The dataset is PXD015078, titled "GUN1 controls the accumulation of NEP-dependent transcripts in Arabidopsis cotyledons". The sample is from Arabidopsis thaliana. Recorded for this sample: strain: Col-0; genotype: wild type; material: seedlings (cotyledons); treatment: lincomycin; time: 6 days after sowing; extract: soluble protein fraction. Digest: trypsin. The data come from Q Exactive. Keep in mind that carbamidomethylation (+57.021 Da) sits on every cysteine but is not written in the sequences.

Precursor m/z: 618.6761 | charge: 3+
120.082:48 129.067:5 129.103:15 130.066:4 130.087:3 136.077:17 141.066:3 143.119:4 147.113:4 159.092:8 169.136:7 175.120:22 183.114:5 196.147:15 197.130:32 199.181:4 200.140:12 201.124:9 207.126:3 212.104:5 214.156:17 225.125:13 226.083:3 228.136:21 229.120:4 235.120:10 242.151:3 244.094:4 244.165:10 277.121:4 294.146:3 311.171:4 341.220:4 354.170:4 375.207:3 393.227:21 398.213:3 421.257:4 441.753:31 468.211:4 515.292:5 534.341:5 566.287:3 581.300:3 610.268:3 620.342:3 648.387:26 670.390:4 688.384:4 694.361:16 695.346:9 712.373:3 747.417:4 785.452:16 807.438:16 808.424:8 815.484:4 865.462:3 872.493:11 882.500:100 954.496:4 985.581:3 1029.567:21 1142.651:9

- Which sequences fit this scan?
  QLENLNLFPHNIVFR
Confidence: almost certain

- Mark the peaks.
  175.120 is y1, 421.257 is y3, 534.341 is y4, 648.387 is y5, 785.452 is y6, 393.227 is y6(2+), 882.500 is y7, 441.753 is y7(2+), 1029.567 is y8, 515.292 is y8(2+), 1142.651 is y9, 242.151 is b2, 712.373 is b6, 865.462 is y7-NH3, 620.342 is y10-NH3(2+), 225.125 is b2-NH3, 354.170 is b3-NH3, 468.211 is b4-NH3, 581.300 is b5-NH3, 694.361 is b6-H2O, 695.346 is b6-NH3, 807.438 is b7-H2O, 808.424 is b7-NH3, 214.156 is a2, 200.140 is NL-CO internal, 207.126 is PH-CO internal, 226.083 is EN-H2O internal, 228.136 is NL internal, 235.120 is PH internal, 244.094 is EN internal, 341.220 is LNL internal, 375.207 is NLF internal, 120.082 is imm(F)

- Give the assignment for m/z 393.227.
  That's y6(2+) at m/z 393.227, in other words the last 6 residues (HNIVFR), charge 2+.

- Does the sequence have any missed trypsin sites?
  Zero.